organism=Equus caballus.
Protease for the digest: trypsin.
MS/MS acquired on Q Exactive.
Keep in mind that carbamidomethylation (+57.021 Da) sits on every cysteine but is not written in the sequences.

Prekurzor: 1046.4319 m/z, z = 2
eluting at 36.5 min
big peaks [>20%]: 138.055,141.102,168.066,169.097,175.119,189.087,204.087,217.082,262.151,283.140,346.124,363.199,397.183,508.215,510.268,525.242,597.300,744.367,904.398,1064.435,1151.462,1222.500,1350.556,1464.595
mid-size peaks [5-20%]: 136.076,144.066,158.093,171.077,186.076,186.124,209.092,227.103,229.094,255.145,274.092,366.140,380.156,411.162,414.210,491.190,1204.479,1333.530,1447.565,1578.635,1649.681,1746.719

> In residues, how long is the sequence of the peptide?
18 residues in total.

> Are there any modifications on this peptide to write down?
Modifications to report: none.

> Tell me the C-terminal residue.
Arginine [R].

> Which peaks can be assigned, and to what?
175.119: y1, 262.151: y2, 363.199: y3, 510.268: y4, 597.300: y5, 744.367: y6, 904.398: y7, 1064.435: y8, 1151.462: y9, 1222.500: y10, 1350.556: y11, 1464.595: y12, 1578.635: y13, 1649.681: y14, 1746.719: y15, 217.082: b2, 346.124: b3, 158.093: y1-17, 1204.479: y10-18, 1333.530: y11-17, 1447.565: y12-17, 189.087: a2, 141.102: int(PA-28), 169.097: int(PA), 209.092: int(EP-18), 227.103: int(EP), 229.094: int(NN), 283.140: int(PAN), 397.183: int(PANN), 525.242: int(PANNQ)

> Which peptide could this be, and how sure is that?
1) SEEPANNQASCCFSFTSR - 99%

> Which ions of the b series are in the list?
b2 and b3.

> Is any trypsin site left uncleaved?
Count: 0.

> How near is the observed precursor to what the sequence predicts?
The error is +3.4 ppm relative to the theoretical m/z of 1046.4284.